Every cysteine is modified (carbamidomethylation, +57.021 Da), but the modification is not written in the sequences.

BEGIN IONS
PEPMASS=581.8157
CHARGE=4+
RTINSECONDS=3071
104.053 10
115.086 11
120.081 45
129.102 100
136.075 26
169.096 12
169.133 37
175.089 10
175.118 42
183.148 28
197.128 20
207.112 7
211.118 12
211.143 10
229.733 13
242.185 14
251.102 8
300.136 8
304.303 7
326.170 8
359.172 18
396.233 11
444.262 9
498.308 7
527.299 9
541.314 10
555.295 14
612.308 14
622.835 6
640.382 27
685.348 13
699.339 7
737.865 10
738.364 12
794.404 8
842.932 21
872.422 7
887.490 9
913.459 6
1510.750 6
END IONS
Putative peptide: LKMAPVPLDDSNRPASLTKDR [0.90]
Molecular formula: C99H170N30O32S
Error: +0.8 ppm
Backbone bonds with an ion: 9 of 20
Protein match: Bcl-2-associated transcription factor 1 (BCLAF1, Q9NYF8)
Location: 549-569
Protein's organism: Homo sapiens
Measured neutral mass: 2323.234 Da
What each peak is:
m/z 175.118: y1
m/z 887.490: y8
m/z 622.835: y11^2
m/z 737.865: y13^2
m/z 794.404: y14^2
m/z 842.932: y15^2
m/z 242.185: b2
m/z 444.262: b4
m/z 541.314: b5
m/z 640.382: b6
m/z 300.136: internal MAP
m/z 326.170: internal PLD
m/z 104.053: Imm-M
m/z 738.364: y13^2 iso1

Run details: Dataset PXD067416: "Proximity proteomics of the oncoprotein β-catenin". The biological material was derived from Homo sapiens. Conditions of this sample: strain: HEK293T; material: cells, streptavidin pull-down of biotinylated proteins; treatment: biotin; dose: 500 µM biotin; time: 3 h biotin labelling; medium: DMEM with 10% fetal bovine serum. Digest: trypsin. Which instrument and fragmentation? LTQ Orbitrap Velos and HCD.